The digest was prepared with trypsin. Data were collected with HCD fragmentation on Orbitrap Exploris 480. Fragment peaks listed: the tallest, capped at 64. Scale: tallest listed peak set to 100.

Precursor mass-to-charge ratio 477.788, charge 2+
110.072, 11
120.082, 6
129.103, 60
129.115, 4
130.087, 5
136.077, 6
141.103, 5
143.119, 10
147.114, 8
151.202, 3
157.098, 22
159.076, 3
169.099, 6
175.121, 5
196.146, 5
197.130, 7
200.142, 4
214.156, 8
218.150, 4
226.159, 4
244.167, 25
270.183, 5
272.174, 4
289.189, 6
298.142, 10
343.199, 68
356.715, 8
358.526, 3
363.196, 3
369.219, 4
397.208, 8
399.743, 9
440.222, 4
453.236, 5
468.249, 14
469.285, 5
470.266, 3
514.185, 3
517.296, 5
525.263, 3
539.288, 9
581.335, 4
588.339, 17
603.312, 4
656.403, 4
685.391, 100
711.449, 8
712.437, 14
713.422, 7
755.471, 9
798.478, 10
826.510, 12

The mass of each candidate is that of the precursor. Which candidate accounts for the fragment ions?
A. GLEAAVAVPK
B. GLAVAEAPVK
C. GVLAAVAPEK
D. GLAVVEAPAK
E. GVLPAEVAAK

Answer: E
Matching the b and y ions to the spectrum gives 2 for A, 2 for B, 7 for C, 3 for D and 11 for E.

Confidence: 99%
Annotation: 685.391: y7; 343.199: y7++; 129.103: a2; 157.098: b2; 588.339: y6; 468.249: internal PAEVA; 298.142: internal PAE; 798.478: y8; 399.743: y8++; 539.288: internal PAEVAA; 397.208: internal PAEV; 147.114: y1; 289.189: y3; 169.099: internal PA; 270.183: b3; 130.087: y1-NH3; 517.296: y5; 141.103: internal PA-CO; 218.150: y2; 200.142: y2-H2O